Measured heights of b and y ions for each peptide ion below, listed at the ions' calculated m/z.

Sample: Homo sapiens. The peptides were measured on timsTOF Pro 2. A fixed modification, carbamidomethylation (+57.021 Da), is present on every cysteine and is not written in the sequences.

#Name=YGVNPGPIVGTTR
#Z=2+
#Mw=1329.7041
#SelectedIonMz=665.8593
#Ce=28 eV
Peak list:
320.160,68.46 (b3)
434.203,100.00 (b4)
434.236,64.89 (y4)
531.256,19.56 (b5)
533.304,36.89 (y5)
588.278,49.78 (b6)
743.441,52.00 (y7)
798.414,38.67 (b8)
800.462,33.79 (y8)
897.483,20.89 (b9)
897.515,51.56 (y9)
1011.558,31.57 (y10)
1055.552,38.23 (b11)

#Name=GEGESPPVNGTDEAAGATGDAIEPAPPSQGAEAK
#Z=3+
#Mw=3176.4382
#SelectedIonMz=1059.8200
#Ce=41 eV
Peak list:
373.135,41.31 (b4)
442.727,47.29 (y9^2)
460.167,92.38 (b5)
526.772,18.48 (y11^2)
591.293,61.96 (y12^2)
753.341,36.96 (b8)
867.384,32.62 (b9)
883.931,42.38 (y19^2)
884.447,62.50 (y9)
1025.453,53.81 (b11)
1052.537,34.23 (y11)
1127.527,43.48 (y24^2)
1181.580,41.85 (y12)
1213.059,100.00 (y26^2)
1340.560,14.14 (b14)
1411.597,19.57 (b15)
1480.728,26.10 (y15)

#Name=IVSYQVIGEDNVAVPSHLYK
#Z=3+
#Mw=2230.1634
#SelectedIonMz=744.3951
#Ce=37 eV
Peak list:
300.192,35.42 (b3)
423.260,35.03 (y3)
591.314,24.80 (b5)
647.351,48.41 (y5)
690.382,34.64 (b6)
744.404,100.00 (y6)
771.402,42.92 (y14^2)
803.466,42.11 (b7)
820.936,37.79 (y15^2)
843.472,11.81 (y7)
860.488,19.29 (b8)
914.509,68.90 (y8)
989.530,29.13 (b9)
1010.013,33.47 (y18^2)
1013.578,7.48 (y9)
1104.557,23.23 (b10)
1218.600,23.23 (b11)
1242.648,5.12 (y11)
1428.712,20.86 (y13)

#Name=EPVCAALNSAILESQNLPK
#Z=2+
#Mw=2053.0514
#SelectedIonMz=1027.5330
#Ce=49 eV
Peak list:
244.166,78.42 (y2)
471.293,76.46 (y4)
486.202,71.58 (b4)
599.351,63.72 (y5)
686.383,95.12 (y6)
741.360,24.51 (b7)
815.426,53.91 (y7)
928.510,67.63 (y8)
1041.594,100.00 (y9)
1112.631,37.26 (y10)
1126.556,41.19 (b11)
1199.663,39.21 (y11)
1239.640,42.16 (b12)
1313.706,58.84 (y12)
1426.790,99.02 (y13)
1497.827,90.19 (y14)

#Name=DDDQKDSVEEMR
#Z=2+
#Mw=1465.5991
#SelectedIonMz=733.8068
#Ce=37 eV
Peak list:
306.159,45.34 (y2)
346.088,46.36 (b3)
474.147,44.29 (b4)
564.245,100.00 (y4)
602.242,47.07 (b5)
663.313,32.52 (y5)
717.269,44.63 (b6)
750.345,29.42 (y6)
804.301,25.27 (b7)
865.372,52.25 (y7)
903.369,34.25 (b8)
993.467,15.22 (y8)
1032.412,28.37 (b9)
1121.526,16.26 (y9)
1236.552,20.41 (y10)
1351.579,28.71 (y11)

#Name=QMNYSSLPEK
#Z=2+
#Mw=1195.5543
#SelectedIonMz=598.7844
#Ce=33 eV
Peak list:
276.155,95.21 (y2)
373.208,100.00 (y3)
573.324,81.49 (y5)
660.356,70.56 (y6)
823.420,6.16 (y7)
824.361,55.47 (b7)
937.463,52.73 (y8)
1050.456,32.89 (b9)

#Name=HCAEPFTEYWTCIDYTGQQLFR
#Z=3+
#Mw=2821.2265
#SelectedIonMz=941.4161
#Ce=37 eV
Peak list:
298.097,21.23 (b2)
322.187,14.83 (y2)
435.271,27.61 (y3)
486.698,34.01 (b8^2)
498.177,13.05 (b4)
563.330,32.47 (y4)
568.229,41.43 (b9^2)
595.229,21.48 (b5)
620.820,34.01 (y10^2)
661.269,50.63 (b10^2)
691.389,17.14 (y5)
700.835,36.06 (y11^2)
711.793,18.16 (b11^2)
742.298,12.02 (b6)
748.410,40.16 (y6)
751.359,5.63 (y12^2)
791.808,10.49 (b12^2)
843.345,34.79 (b7)
844.398,31.20 (y13^2)
849.458,100.00 (y7)
905.864,27.37 (b14^2)
972.388,15.34 (b8)
987.395,31.96 (b15^2)
1012.521,14.06 (y8)
1037.919,26.59 (b16^2)
1127.548,26.10 (y9)
1130.459,34.01 (b18^2)
1135.451,38.62 (b9)
1194.488,37.60 (b19^2)
1240.632,8.18 (y10)
1251.031,23.78 (b20^2)
1321.531,26.10 (b10)
1400.663,32.74 (y11)
1582.609,7.67 (b12)
1687.790,7.67 (y13)

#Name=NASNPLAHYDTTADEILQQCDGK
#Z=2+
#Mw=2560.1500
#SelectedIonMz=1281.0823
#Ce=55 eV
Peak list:
607.250,70.85 (y5)
668.336,29.76 (b7)
805.395,19.04 (b8)
1083.485,11.31 (b10)
1090.520,100.00 (y9)

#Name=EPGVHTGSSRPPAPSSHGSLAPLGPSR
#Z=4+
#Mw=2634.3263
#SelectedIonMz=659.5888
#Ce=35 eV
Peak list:
313.685,100.00 (y6^2)
529.309,77.00 (y5)
553.273,100.00 (b11^2)
626.362,57.52 (y6)
697.399,92.92 (y7)
913.432,41.60 (b19^2)
954.537,46.90 (y10)
1091.596,40.70 (y11)

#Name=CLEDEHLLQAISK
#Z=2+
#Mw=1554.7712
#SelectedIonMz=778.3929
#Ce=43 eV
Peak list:
347.229,35.89 (y3)
403.165,78.22 (b3)
418.266,46.80 (y4)
518.192,44.24 (b4)
546.325,69.87 (y5)
647.234,39.75 (b5)
659.409,64.11 (y6)
784.293,24.35 (b6)
897.377,42.31 (b7)
909.552,51.27 (y8)
1010.461,73.10 (b8)
1038.594,45.51 (y9)
1138.520,35.89 (b9)
1153.621,100.00 (y10)
1209.557,46.80 (b10)
1282.664,16.03 (y11)

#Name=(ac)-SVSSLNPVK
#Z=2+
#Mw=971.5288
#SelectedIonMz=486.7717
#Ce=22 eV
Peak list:
229.118,12.95 (b2)
316.150,12.68 (b3)
457.277,33.06 (y4)
516.266,12.77 (b5)
570.361,29.35 (y5)
657.393,35.60 (y6)
744.425,100.00 (y7)
826.430,9.69 (b8)
843.493,8.70 (y8)

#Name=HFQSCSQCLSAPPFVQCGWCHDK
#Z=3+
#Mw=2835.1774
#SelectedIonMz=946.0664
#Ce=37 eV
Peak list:
518.192,38.43 (b8^2)
618.250,69.82 (b10^2)
702.295,61.13 (b12^2)
745.309,23.96 (y5)
747.288,39.67 (b6)
765.834,100.00 (y12^2)
844.869,34.30 (y14^2)
875.346,23.56 (b7)
962.361,33.06 (y7)
1035.377,15.28 (b8)
1090.419,26.86 (y8)
1212.503,38.84 (y20^2)
1276.532,85.11 (y21^2)
1306.530,17.36 (b11)
1530.662,34.72 (y12)